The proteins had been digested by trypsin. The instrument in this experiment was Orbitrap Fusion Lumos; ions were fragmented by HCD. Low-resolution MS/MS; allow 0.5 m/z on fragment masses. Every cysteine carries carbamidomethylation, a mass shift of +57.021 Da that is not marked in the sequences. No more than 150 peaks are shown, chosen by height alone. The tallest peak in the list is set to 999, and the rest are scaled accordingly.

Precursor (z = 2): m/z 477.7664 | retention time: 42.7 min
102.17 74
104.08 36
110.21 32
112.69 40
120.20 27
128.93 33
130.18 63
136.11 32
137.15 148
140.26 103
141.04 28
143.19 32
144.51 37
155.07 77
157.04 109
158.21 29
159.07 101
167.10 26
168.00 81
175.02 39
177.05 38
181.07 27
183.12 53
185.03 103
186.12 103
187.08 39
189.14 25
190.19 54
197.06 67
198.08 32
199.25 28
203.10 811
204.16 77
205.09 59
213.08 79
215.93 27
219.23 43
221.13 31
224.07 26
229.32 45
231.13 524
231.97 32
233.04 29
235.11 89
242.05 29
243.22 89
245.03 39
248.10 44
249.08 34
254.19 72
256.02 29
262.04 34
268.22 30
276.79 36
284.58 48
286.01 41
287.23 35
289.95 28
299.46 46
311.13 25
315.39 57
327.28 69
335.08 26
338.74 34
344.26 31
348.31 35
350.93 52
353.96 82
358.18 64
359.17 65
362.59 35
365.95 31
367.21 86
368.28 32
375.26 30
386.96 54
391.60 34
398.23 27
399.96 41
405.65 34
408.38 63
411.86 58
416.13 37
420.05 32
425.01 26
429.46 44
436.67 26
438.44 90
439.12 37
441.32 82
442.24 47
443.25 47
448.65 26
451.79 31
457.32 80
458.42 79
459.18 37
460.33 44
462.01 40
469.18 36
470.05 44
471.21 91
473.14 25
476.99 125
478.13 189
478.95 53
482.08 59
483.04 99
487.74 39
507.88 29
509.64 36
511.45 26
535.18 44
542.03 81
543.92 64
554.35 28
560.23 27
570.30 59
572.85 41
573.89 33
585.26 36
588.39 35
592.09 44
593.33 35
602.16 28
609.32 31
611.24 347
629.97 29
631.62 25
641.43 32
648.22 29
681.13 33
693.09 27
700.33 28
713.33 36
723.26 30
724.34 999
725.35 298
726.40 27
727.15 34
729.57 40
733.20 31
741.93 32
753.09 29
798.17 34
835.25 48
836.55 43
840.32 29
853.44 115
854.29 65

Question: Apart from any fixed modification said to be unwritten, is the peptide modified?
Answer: Yes - a heavy SILAC label on K8.

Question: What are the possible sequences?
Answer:
1. TELEDLVK[Label:13C(6)15N(2)] 0.99

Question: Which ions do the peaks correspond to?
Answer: y1 at 155.07, y2 at 254.19, y3 at 367.21, y5 at 611.24, y6 at 724.34, y7 at 853.44, b2 at 231.13, b4 at 473.14, y1-18 at 137.15, a2 at 203.10, y6 isotope at 725.35, y7 isotope at 854.29

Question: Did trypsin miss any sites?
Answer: It has none.

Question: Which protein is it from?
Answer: Chordin like 1 (CHRDL1, A0A8D1DYC9), residues 600 to 607; the same sequence is also encoded elsewhere (other genes: 1).